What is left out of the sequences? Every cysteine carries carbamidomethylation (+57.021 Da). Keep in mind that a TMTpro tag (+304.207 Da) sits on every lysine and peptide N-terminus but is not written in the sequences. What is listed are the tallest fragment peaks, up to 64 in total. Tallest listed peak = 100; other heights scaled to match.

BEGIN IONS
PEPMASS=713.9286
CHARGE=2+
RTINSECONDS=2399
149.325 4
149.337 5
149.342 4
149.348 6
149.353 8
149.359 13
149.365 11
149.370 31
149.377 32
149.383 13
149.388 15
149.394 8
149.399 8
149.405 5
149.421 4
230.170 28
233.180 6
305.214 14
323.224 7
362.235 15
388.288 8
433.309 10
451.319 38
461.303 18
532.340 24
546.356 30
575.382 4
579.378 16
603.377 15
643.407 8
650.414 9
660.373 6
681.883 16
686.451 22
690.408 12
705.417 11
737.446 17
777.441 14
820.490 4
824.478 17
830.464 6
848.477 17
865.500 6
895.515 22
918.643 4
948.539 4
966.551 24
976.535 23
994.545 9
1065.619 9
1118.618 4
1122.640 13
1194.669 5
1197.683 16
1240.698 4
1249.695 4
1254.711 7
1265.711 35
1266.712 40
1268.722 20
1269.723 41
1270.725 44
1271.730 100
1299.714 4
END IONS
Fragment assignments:
  451.319 y1 +K
  579.378 y2 +Q
  650.414 y3 +A
  737.446 y4 +S
  824.478 y5 +S
  895.515 y6 +A
  966.551 y7 +A
  1065.619 y8 +V
  362.235 b1 +G
  461.303 b2 +V
  532.340 b3 +A
  603.377 b4 +A
  690.408 b5 +S
  777.441 b6 +S
  848.477 b7 +A
  976.535 b8 +Q
  948.539 y7-18
  830.464 b7-18
  433.309 a2
  575.382 a4
  705.417 prec-17^2
  305.214 whole tag
Rank 1: GVAASSAQK (prob. 99%)
PTMs: only the fixed ones | Matched intensity: 34% | Source protein: ATP-dependent RNA helicase DDX55 (DDX55, Q8NHQ9) | Residues: 229-237 | Neutral mass: 1425.843 Da

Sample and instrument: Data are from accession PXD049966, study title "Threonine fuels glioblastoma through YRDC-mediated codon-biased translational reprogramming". The sample derives from Homo sapiens. Experimental condition: strain: GSC456; material: glioblastoma stem cells; health: glioblastoma; fraction: 04. Digestion enzyme: trypsin. Acquisition details: instrument Orbitrap Fusion Lumos, fragmentation HCD.